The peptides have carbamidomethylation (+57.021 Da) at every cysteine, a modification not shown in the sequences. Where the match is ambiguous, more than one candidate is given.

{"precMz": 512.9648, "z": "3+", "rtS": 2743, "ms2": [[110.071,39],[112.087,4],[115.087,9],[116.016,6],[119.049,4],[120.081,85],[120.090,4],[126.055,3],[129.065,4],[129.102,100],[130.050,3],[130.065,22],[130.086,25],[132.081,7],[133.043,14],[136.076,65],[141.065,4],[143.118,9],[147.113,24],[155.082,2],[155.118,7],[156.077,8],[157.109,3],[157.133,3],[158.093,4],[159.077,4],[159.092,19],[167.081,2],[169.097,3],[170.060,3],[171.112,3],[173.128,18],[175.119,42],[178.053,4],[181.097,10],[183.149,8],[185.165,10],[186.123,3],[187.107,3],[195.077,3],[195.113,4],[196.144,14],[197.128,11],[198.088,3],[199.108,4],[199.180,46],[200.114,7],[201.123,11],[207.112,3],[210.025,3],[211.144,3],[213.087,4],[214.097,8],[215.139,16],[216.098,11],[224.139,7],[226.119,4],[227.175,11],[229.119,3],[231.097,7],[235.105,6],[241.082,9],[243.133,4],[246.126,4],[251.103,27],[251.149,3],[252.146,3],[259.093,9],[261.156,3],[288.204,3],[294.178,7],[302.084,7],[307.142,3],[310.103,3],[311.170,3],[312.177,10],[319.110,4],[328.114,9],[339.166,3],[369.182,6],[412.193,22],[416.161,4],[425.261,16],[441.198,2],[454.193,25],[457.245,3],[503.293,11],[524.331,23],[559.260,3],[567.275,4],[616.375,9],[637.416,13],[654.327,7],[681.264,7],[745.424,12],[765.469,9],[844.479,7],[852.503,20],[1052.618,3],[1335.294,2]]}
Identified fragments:
110.071	immonium H
112.087	immonium R-NH3
157.109	y1-H2O
158.093	y1-NH3
175.119	y1
199.180	a2
227.175	b2
312.177	y2
425.261	y3
524.331	y4
637.416	y5
765.469	y6
852.503	y7
1052.618	y9
Top candidate: IIEESISQIVLHR
Confidence: 99%
Formula: C68H117N19O21 | Theoretical neutral mass: 1535.8671 Da | Precursor error: +3.5 ppm | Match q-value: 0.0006

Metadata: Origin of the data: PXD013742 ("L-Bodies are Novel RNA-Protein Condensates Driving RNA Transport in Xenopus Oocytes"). Organism of origin: Xenopus laevis. Conditions of this sample: material: oocyte lysate, cross-linked, size-exclusion void-volume fractions; time: stage II oocyte. The peptides result from digestion with trypsin. Spectrometer: Q Exactive.